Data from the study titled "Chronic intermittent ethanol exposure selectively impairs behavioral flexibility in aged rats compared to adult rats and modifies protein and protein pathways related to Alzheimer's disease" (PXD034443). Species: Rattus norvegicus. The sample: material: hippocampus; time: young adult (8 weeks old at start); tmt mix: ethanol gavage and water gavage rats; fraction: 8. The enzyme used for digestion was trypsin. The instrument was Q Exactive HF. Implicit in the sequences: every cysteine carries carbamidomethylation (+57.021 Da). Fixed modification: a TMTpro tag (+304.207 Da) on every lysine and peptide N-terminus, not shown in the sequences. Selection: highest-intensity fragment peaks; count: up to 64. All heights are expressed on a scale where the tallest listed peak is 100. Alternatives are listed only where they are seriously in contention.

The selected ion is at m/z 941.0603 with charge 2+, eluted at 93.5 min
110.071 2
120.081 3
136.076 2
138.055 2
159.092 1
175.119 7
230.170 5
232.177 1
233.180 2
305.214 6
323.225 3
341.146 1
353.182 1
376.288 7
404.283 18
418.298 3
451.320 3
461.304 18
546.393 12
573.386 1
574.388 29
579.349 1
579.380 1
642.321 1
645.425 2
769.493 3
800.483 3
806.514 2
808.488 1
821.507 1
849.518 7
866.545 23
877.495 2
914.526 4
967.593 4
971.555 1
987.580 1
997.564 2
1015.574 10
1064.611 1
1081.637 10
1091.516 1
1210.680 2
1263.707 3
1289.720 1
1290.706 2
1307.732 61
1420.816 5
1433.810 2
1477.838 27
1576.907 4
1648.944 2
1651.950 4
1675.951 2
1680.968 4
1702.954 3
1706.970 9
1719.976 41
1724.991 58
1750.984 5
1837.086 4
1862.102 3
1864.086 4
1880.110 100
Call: VGLPENTPPGTLLLR
ID confidence: almost certain, 99%
Precursor mass error: +0.2 ppm; Share of listed intensity explained: 48%; Bond coverage: 9 of 14; Protein's organism: Rattus norvegicus; Measured neutral mass: 1880.106 Da; Order not shown by the fragments: P9-L14
Labelled peaks:
y1 175.119
whole tag 305.214
int PEN 341.146
int TPPG 353.182
a1 376.288
b1 404.283
b2 461.304
a3 546.393
b3 574.388
int PPGTLL 579.349
y7 769.493
b5 800.483
y8-NH3 849.518
y8 866.545
b6 914.526
y9 967.593
a7 987.580
b7-H2O 997.564
b7 1015.574
y10-NH3 1064.611
y10 1081.637
y11 1210.680
y12-H2O 1289.720
y12-NH3 1290.706
y12 1307.732
y13 1420.816
y14 1477.838